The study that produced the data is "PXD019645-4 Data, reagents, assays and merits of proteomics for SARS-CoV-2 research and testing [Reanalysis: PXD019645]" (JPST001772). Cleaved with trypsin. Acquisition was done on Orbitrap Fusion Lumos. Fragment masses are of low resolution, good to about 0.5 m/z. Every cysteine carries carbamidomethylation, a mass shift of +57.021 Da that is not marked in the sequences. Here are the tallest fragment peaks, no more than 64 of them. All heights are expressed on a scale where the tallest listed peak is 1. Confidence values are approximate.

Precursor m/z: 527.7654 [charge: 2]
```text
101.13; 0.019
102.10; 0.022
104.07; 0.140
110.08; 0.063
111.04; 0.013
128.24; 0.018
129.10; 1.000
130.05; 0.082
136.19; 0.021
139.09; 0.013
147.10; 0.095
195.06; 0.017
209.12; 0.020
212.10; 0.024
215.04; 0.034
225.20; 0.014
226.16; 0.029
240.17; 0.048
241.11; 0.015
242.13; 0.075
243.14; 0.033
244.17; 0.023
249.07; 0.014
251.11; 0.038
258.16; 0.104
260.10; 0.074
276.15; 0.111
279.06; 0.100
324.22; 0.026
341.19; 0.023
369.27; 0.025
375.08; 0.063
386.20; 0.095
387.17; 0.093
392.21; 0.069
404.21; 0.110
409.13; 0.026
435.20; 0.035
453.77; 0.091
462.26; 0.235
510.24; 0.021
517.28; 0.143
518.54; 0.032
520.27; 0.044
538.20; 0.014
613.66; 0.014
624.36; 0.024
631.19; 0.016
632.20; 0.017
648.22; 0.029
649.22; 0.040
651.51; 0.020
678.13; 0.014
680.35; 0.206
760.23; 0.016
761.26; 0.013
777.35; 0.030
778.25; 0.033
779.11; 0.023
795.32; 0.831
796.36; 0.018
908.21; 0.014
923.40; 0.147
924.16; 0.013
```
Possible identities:
1) MKDYLQEK (99%)
Error: -0.2 ppm | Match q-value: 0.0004 | Observed mass: 1053.516 Da
Marked peaks:
```text
101.13; 0.019 = unknown
102.10; 0.022 = unknown
104.07; 0.140 = unknown
110.08; 0.063 = unknown
111.04; 0.013 = unknown
128.24; 0.018 = unknown
129.10; 1.000 = y1-H2O+
130.05; 0.082 = unknown
136.19; 0.021 = imm. Y
139.09; 0.013 = unknown
147.10; 0.095 = y1+
195.06; 0.017 = unknown
209.12; 0.020 = unknown
212.10; 0.024 = unknown
215.04; 0.034 = unknown
225.20; 0.014 = unknown
226.16; 0.029 = unknown
240.17; 0.048 = unknown
241.11; 0.015 = unknown
242.13; 0.075 = b2-H2O+
243.14; 0.033 = unknown
244.17; 0.023 = unknown
249.07; 0.014 = unknown
251.11; 0.038 = unknown
258.16; 0.104 = y2-H2O+
260.10; 0.074 = b2+
276.15; 0.111 = y2+
279.06; 0.100 = unknown
324.22; 0.026 = unknown
341.19; 0.023 = unknown
369.27; 0.025 = unknown
375.08; 0.063 = b3+
386.20; 0.095 = y3-H2O+
387.17; 0.093 = unknown
392.21; 0.069 = unknown
404.21; 0.110 = y3+
409.13; 0.026 = unknown
435.20; 0.035 = unknown
453.77; 0.091 = unknown
462.26; 0.235 = y7++
510.24; 0.021 = a4+
517.28; 0.143 = y4+
518.54; 0.032 = unknown
520.27; 0.044 = b4-H2O+
538.20; 0.014 = b4+
613.66; 0.014 = unknown
624.36; 0.024 = unknown
631.19; 0.016 = unknown
632.20; 0.017 = unknown
648.22; 0.029 = unknown
649.22; 0.040 = unknown
651.51; 0.020 = unknown
678.13; 0.014 = unknown
680.35; 0.206 = y5+
760.23; 0.016 = unknown
761.26; 0.013 = unknown
777.35; 0.030 = y6-H2O+
778.25; 0.033 = y6-NH3+
779.11; 0.023 = unknown
795.32; 0.831 = y6+
796.36; 0.018 = y6+ M+1
908.21; 0.014 = unknown
923.40; 0.147 = y7+
924.16; 0.013 = unknown
```